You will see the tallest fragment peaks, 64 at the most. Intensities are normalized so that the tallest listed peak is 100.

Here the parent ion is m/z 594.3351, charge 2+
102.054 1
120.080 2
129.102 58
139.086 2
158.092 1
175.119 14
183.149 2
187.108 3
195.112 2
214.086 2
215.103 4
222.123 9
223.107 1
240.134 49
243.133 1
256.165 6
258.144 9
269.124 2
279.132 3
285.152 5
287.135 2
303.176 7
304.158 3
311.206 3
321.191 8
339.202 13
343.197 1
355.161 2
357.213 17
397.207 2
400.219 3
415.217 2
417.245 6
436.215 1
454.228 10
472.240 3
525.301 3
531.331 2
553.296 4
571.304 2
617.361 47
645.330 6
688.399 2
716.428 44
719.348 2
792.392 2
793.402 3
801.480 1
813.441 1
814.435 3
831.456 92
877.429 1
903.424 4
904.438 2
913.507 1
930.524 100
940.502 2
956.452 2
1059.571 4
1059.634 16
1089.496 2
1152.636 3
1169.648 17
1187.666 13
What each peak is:
102.05  a1
158.09  y1-NH3
175.12  y1
187.11  int. VS
215.10  int. VD
240.13  b2-H2O
243.13  int. IE
258.14  b2
287.14  y2-NH3
304.16  y2
339.20  b3-H2O
343.20  int. KVD
357.21  b3
400.22  y3-NH3
415.22  int. DVSL
417.25  y3
454.23  b4-H2O
472.24  b4
553.30  b5-H2O
571.30  b5
617.36  y5
716.43  y6
813.44  y7-H2O
814.44  y7-NH3
831.46  y7
930.52  y8
1187.67  parent
Likeliest peptide: EKVDVSLIER (confidence 99%)
PTMs: none; Theoretical neutral mass: 1186.6558 Da; Mass error: -0.1 ppm; Share of listed intensity explained: 70%; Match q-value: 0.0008; Residues whose order the peaks leave open: E1-K2, S6-L7

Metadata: The sample: material: cells. Protease: trypsin. The data come from Orbitrap Fusion Lumos.